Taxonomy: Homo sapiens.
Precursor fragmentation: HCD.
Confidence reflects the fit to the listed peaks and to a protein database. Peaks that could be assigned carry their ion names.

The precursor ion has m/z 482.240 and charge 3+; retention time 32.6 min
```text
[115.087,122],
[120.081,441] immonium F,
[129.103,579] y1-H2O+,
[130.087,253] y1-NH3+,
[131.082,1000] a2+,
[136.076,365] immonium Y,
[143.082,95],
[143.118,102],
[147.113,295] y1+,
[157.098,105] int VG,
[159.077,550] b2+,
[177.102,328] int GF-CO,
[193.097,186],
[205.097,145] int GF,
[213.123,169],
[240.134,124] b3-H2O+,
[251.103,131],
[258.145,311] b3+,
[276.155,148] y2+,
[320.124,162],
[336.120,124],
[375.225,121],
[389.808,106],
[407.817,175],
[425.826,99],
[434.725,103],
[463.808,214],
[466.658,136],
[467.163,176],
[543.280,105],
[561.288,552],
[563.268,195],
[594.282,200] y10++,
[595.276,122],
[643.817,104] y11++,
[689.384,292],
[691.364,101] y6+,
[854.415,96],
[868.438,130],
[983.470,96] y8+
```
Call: SAVGFEYQ(+0.98)GKTEK
Certainty: 0.90
Runners-up: none
Formula: C64H97N15O23; Calculated monoisotopic mass: 1443.6882 Da; Backbone bonds with an ion: 6 of 12; Protein: Src substrate cortactin (CTTN, Q14247); Species: Homo sapiens; Order not shown by the fragments: S1-A2, G4-F5, E6-Y7, Q8-T11